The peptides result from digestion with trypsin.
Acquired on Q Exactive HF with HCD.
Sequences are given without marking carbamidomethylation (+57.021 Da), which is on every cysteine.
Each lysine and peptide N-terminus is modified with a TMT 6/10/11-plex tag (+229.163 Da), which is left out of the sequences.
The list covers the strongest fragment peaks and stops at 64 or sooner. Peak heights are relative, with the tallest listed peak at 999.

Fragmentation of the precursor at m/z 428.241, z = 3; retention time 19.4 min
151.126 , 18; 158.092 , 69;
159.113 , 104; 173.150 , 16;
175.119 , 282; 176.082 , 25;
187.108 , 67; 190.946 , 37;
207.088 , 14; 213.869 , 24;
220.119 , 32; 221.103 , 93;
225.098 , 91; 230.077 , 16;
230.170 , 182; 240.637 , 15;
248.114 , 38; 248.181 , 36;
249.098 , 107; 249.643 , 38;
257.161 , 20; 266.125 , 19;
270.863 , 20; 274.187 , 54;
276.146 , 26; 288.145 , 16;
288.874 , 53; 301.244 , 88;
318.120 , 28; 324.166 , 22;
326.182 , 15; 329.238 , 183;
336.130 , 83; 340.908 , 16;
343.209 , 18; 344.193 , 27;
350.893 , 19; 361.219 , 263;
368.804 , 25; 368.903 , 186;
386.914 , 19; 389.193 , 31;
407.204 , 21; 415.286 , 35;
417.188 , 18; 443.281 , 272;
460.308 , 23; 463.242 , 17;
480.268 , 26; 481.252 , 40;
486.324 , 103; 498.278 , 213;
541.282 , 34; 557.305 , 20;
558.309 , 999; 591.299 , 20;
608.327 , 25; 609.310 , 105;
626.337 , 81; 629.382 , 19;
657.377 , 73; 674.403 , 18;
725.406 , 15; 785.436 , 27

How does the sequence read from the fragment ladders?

Precursor neutral mass is 1281.701 Da (m/z 428.241, charge state 3+).

y-ion series, C-terminus onward, starting at 19.018 (water plus a proton):
y1 175.119: +156.101 = R
y2 274.187: +99.068 = V
y3 361.219: +87.032 = S
y4 498.278: +137.059 = H
y5 626.337: +128.059 = Q
y6 725.406: +99.069 = V
Last y ion to whole peptide (MH+): 557.30 = an unassigned stretch

Reading from the N-terminal end, the b series starts at a proton (1.007):
b1 329.238: +328.231 = V with the terminal +229.16
b2 443.281: +114.043 = N
b3 558.309: +115.028 = D
b4 657.377: +99.068 = V
b5 785.436: +128.059 = Q

This spectrum was matched to VNDVQHSVR, which has a computed mass of 1281.699 Da.

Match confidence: 0.99
What each peak is:
m/z 158.092: y1-17
m/z 159.113: internal SV-28
m/z 175.119: y1
m/z 187.108: internal SV
m/z 207.088: internal HS-18
m/z 225.098: internal HS
m/z 230.077: internal ND
m/z 230.170: cleaved tag
m/z 240.637: y4-18^2
m/z 249.643: y4^2
m/z 257.161: y2-17
m/z 266.125: internal QH
m/z 274.187: y2
m/z 301.244: a1
m/z 324.166: internal HSV
m/z 329.238: b1
m/z 343.209: y3-18
m/z 344.193: y3-17
m/z 361.219: y3
m/z 415.286: a2
m/z 443.281: b2
m/z 480.268: y4-18
m/z 481.252: y4-17
m/z 498.278: y4
m/z 541.282: b3-17
m/z 558.309: b3
m/z 608.327: y5-18
m/z 609.310: y5-17
m/z 626.337: y5
m/z 629.382: a4
m/z 657.377: b4
m/z 725.406: y6
m/z 785.436: b5